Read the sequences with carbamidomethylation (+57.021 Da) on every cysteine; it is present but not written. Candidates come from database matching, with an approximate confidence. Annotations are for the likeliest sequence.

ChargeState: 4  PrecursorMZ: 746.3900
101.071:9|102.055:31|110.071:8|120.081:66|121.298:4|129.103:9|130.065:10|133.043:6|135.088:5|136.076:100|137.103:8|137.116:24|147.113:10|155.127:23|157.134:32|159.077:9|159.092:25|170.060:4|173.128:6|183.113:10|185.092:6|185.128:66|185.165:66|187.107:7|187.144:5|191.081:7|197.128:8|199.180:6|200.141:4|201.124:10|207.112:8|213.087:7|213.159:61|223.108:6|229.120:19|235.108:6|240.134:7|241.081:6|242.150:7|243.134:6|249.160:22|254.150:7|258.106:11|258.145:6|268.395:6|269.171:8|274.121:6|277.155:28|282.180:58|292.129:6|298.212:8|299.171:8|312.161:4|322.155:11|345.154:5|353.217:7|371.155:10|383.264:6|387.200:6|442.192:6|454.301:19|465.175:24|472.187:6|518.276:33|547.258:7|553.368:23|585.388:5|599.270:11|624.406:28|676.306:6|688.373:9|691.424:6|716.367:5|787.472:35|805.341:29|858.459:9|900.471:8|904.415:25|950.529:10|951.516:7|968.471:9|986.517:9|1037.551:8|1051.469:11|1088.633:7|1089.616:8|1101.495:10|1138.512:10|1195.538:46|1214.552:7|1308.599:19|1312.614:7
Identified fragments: {"Y immonium": 136.076, "F immonium": 120.081, "b2+": 277.155, "a2+": 249.160, "y1+": 147.113, "y1-H2O+": 129.103, "H immonium": 110.071, "b8-H2O+": 951.516, "C(cam) immonium": 133.043}
Peptide call: YIVSVLFFLMCTLSLGSTYGLYGLHK
ID confidence: low

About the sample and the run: Source species: Homo sapiens. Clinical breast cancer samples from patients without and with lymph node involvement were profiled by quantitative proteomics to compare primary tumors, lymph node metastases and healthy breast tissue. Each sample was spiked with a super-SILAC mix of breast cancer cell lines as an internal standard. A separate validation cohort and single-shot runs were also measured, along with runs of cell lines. The fragments were produced by HCD.